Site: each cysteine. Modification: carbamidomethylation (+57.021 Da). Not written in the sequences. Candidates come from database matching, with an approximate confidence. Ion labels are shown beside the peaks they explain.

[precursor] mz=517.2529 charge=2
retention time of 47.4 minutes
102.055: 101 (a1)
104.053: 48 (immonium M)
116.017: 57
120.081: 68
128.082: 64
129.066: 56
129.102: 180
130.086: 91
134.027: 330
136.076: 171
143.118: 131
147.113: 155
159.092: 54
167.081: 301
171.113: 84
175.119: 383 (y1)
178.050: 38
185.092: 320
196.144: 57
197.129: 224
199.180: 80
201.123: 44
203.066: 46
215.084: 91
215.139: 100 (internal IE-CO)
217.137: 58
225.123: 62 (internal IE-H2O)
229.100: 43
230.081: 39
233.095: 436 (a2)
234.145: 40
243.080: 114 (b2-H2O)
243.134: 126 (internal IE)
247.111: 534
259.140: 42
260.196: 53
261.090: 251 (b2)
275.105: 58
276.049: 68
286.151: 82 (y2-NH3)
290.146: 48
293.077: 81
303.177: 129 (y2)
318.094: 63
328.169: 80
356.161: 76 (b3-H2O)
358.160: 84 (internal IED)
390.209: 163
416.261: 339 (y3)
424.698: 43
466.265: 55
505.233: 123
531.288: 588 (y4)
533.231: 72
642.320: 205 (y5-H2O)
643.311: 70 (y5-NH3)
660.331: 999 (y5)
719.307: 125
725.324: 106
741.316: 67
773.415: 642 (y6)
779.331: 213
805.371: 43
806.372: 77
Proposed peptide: EMIEDLQR (0.99)
Modified residues: none
Formula: C42H72N12O16S
Theoretical neutral mass: 1032.4910 Da
Share of listed intensity explained: 49%
Bonds covered: 6 of 7
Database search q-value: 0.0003
Observed mass: 1032.491 Da
Residues the ladder does not order: E1-M2

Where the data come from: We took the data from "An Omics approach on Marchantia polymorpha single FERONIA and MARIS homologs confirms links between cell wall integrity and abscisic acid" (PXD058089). Organism: Marchantia polymorpha. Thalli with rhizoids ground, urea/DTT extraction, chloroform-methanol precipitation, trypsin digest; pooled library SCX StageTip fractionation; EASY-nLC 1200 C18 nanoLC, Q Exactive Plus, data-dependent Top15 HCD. Experimental condition: run type: fraction series; material: thallus with rhizoids; pooled conditions: Tak-1, Tak-2, Mpfer-1, Mpmri-1; extract: strong cation exchange fractionation; fraction: SCX fraction 5. Digestion protease: trypsin. Data were collected with HCD fragmentation on Q Exactive Plus.